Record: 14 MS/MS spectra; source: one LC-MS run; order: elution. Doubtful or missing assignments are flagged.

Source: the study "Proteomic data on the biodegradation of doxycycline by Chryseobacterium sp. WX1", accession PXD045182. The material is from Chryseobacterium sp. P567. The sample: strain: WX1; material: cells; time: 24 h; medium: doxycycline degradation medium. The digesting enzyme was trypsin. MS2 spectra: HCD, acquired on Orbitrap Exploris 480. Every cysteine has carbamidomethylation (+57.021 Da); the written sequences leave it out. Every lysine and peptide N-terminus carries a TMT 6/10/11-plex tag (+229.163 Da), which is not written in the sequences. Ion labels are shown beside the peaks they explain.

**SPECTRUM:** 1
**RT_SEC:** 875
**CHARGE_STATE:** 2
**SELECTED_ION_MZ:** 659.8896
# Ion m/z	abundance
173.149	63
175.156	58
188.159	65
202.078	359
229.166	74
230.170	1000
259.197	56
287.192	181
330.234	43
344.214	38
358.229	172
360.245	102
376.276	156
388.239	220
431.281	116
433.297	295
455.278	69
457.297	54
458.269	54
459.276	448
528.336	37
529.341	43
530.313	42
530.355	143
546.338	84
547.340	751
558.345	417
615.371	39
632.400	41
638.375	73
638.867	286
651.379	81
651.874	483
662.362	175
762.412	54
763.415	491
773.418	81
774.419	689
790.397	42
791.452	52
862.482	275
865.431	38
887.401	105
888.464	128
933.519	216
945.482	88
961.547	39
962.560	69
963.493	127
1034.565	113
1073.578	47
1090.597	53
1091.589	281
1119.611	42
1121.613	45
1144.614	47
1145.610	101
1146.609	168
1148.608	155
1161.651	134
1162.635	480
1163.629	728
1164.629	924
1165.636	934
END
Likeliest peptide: no confident match

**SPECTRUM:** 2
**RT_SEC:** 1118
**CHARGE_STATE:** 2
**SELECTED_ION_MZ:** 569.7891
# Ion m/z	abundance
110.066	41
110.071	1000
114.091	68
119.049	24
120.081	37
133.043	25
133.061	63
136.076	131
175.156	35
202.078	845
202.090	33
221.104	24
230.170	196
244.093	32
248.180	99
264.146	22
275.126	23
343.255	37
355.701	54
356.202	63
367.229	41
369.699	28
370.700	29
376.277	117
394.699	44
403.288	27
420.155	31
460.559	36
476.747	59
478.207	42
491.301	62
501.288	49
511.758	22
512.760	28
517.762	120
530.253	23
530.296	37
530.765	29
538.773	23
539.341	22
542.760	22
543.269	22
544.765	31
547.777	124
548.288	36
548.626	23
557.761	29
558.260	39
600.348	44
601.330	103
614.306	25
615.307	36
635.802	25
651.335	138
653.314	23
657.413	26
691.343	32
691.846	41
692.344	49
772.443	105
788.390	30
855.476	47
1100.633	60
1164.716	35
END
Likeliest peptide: none found

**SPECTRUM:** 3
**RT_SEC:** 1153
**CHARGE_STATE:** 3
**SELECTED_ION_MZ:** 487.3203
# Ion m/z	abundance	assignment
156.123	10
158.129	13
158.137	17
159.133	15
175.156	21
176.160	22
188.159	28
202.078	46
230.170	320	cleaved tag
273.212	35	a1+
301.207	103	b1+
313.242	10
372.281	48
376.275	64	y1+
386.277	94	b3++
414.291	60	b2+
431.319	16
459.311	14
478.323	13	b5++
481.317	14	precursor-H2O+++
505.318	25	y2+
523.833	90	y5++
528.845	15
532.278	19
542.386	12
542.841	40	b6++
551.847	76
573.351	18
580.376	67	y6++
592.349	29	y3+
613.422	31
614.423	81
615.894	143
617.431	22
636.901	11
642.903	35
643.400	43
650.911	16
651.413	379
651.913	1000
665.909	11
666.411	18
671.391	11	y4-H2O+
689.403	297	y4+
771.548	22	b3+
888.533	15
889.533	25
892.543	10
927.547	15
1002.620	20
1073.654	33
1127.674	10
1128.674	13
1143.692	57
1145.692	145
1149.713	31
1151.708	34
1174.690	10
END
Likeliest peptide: AIKPSEK
Estimated probability: 95%

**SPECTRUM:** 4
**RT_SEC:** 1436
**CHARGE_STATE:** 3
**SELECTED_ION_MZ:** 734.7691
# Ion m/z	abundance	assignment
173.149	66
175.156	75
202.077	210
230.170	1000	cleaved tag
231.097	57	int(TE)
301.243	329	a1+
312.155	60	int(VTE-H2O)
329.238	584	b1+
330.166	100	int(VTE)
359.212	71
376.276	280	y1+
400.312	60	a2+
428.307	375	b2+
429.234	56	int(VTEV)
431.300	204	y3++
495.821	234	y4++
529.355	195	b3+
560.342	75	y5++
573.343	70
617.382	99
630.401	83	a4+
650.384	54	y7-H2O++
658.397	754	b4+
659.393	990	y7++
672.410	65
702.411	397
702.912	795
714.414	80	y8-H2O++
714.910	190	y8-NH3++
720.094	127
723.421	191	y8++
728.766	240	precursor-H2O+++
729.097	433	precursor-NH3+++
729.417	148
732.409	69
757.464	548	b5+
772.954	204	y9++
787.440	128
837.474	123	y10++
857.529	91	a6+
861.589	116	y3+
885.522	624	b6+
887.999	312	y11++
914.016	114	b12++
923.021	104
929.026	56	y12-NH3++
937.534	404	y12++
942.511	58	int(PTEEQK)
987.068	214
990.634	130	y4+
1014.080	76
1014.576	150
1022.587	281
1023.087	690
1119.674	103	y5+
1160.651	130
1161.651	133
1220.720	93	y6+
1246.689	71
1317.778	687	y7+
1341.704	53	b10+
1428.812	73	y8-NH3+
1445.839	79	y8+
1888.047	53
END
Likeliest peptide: VVTEVQPTEEQKK
Estimated probability: 99%

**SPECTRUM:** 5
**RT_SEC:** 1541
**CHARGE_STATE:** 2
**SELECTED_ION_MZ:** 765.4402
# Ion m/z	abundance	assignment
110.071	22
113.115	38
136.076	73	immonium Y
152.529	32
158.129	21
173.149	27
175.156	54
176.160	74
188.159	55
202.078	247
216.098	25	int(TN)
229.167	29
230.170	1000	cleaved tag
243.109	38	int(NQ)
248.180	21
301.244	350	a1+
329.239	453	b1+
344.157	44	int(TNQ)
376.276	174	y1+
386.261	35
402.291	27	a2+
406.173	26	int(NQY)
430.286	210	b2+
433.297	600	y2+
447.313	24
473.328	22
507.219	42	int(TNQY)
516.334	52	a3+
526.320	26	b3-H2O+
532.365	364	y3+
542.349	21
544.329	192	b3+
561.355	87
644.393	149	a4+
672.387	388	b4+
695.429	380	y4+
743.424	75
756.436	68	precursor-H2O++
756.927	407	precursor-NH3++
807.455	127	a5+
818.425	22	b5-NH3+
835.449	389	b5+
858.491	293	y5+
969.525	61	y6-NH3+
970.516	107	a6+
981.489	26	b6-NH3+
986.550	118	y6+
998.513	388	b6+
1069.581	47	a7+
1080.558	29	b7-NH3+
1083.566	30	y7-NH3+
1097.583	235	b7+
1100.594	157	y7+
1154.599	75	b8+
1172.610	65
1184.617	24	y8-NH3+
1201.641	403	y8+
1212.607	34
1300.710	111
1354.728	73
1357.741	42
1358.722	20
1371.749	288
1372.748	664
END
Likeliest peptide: VTNQYYVGK
Estimated probability: 99%

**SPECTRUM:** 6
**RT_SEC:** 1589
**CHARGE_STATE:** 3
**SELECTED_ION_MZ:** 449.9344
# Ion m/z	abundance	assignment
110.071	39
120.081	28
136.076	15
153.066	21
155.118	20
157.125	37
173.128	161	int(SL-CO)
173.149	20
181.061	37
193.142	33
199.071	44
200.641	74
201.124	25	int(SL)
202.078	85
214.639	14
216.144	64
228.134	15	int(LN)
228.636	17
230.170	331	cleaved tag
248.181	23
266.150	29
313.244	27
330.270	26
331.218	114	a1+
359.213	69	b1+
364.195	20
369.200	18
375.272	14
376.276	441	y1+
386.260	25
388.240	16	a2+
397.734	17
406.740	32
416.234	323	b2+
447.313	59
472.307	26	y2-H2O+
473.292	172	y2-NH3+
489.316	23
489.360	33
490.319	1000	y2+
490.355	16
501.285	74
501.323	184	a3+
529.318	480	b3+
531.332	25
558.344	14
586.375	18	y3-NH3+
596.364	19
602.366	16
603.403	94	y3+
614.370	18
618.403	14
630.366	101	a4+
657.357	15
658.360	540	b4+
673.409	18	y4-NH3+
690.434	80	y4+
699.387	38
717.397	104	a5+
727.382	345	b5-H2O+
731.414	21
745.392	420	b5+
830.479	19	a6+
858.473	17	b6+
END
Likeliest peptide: EGLESLNK
Estimated probability: 50%
Other possibilities: EGIESLNK (50%)

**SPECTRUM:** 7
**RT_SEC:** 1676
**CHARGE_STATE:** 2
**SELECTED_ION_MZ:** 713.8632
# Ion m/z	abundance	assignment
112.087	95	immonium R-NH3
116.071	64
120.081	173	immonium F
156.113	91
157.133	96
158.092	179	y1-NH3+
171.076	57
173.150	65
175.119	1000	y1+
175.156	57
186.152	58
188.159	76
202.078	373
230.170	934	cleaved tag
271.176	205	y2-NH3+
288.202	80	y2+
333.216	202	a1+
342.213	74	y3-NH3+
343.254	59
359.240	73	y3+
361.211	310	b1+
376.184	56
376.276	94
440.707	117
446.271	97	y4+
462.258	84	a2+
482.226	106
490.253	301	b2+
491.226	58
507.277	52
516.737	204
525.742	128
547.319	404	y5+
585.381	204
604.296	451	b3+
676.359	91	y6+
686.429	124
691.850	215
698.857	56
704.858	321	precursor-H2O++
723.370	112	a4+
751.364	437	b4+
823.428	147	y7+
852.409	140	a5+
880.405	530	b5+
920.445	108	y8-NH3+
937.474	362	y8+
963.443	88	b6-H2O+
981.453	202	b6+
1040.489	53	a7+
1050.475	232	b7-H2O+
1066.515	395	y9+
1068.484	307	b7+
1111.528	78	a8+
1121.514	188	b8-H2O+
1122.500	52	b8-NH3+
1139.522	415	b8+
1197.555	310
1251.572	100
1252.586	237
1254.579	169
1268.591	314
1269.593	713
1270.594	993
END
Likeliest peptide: MENFETSAIR
Estimated probability: 99%

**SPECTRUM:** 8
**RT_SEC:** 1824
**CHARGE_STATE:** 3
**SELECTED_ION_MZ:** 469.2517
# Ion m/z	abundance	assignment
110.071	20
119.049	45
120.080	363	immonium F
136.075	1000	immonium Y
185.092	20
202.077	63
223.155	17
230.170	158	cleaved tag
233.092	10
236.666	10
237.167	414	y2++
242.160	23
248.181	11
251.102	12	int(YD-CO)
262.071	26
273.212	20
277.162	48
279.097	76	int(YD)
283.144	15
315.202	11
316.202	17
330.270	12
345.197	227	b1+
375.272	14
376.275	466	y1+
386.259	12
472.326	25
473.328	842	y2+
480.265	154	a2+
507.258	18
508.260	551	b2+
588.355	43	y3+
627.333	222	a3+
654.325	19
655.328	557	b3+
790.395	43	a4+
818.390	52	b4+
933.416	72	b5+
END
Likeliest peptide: DYFYDPK
Estimated probability: 90%

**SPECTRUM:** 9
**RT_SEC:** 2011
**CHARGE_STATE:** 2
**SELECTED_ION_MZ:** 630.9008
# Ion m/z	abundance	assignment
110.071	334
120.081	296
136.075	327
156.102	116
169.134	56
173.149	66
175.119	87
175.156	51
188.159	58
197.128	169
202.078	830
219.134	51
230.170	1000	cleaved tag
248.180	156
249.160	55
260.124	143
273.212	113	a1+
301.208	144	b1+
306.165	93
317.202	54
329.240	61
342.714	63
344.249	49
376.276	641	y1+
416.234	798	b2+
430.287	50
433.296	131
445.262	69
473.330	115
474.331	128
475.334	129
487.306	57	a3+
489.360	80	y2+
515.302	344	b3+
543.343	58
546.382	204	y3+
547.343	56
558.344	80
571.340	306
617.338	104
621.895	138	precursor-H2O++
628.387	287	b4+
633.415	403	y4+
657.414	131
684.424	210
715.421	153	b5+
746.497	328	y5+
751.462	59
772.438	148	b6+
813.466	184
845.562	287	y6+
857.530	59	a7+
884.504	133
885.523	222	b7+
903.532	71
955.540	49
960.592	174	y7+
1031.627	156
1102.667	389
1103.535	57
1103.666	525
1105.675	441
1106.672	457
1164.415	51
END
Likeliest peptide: ADVLSGLK
Estimated probability: 98%

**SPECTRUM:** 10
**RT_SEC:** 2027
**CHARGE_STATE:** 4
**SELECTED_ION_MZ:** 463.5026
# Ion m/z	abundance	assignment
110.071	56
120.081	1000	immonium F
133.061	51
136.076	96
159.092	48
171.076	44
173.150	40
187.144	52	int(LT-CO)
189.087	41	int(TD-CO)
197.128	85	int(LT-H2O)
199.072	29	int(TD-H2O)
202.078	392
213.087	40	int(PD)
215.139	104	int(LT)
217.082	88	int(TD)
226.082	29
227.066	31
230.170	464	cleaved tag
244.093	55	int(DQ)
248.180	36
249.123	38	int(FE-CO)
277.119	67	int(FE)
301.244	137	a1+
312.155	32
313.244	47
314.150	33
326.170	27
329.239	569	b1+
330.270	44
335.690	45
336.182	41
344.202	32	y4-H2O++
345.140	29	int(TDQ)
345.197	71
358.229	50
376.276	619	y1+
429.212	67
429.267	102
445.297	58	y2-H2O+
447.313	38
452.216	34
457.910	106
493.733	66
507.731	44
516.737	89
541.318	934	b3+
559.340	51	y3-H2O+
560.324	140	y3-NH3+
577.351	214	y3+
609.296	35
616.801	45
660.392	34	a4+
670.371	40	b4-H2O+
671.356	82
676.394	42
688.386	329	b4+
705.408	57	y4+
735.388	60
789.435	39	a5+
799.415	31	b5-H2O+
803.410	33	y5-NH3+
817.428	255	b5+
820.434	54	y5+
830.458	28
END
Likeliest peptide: VPDFELTDQNSK
Estimated probability: 98%

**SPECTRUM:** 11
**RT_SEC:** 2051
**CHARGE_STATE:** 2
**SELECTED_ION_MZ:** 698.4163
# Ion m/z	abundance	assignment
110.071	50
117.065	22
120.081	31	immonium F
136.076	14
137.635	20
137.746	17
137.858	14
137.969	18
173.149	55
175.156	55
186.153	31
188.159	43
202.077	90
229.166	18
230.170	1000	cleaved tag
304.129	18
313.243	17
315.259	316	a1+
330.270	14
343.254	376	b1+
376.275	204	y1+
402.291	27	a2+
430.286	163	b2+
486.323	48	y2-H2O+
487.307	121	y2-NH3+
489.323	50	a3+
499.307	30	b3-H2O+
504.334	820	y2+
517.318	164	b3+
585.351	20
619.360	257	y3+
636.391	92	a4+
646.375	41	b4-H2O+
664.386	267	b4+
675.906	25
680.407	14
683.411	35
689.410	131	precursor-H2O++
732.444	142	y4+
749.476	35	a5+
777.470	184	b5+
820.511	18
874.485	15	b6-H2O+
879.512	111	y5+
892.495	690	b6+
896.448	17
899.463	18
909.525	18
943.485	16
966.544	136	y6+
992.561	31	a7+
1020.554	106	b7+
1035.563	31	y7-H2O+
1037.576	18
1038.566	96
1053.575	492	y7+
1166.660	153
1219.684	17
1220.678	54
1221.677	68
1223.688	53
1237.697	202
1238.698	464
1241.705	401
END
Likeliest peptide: ISSFIDQK
Estimated probability: 99%

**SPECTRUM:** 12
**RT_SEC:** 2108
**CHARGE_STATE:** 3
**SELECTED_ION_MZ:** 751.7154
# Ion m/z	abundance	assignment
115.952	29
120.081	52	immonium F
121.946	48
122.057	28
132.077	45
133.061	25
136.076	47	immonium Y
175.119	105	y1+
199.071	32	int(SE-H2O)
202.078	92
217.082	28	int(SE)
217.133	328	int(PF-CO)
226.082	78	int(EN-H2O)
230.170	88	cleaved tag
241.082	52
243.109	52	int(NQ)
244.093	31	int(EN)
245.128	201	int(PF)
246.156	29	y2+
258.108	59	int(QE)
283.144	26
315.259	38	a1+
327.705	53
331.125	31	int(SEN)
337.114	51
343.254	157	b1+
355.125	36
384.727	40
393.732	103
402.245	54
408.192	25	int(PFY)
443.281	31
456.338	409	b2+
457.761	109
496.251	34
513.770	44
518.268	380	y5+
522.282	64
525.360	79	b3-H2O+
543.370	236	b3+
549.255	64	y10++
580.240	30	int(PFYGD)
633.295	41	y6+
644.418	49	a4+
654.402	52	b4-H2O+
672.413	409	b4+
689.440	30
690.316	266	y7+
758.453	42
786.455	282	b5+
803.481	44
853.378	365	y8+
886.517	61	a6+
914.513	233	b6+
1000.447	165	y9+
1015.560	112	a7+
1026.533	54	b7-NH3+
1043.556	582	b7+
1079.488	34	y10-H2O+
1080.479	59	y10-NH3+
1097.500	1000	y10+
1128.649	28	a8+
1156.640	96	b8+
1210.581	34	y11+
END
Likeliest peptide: LISENQEIPFYGDGNTAR
Estimated probability: 99%

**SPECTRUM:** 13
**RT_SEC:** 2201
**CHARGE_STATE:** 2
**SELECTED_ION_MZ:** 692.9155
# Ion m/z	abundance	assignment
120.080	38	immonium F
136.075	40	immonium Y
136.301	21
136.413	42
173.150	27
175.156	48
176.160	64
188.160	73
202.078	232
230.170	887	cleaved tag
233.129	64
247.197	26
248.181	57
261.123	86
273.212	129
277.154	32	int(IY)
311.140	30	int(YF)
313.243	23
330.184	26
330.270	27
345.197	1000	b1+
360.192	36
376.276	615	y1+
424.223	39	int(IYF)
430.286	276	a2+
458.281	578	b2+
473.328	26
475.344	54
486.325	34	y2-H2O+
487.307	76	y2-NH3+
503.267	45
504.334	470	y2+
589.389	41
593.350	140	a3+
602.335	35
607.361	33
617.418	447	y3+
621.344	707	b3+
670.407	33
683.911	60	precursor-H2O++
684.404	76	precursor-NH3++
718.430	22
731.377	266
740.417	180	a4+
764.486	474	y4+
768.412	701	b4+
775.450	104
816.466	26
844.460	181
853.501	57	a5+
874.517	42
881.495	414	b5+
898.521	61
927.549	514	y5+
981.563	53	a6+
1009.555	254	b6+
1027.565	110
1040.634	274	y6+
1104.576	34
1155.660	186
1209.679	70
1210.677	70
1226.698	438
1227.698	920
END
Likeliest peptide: DIYFLQK
Estimated probability: 95%

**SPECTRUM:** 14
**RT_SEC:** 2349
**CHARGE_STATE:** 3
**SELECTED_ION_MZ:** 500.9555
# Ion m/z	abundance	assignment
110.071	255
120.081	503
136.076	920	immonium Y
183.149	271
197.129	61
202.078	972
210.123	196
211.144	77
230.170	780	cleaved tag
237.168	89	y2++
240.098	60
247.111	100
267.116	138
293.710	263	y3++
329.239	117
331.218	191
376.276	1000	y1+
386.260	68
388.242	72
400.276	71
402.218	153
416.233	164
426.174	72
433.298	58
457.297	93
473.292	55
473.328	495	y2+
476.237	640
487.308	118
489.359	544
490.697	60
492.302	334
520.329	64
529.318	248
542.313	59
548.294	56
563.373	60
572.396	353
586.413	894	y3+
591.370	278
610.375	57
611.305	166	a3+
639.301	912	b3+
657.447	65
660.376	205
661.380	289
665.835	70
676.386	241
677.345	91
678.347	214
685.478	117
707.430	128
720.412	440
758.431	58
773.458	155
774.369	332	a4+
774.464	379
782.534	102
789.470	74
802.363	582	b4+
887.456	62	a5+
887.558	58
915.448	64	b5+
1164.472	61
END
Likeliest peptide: MYDYILPK
Estimated probability: 60%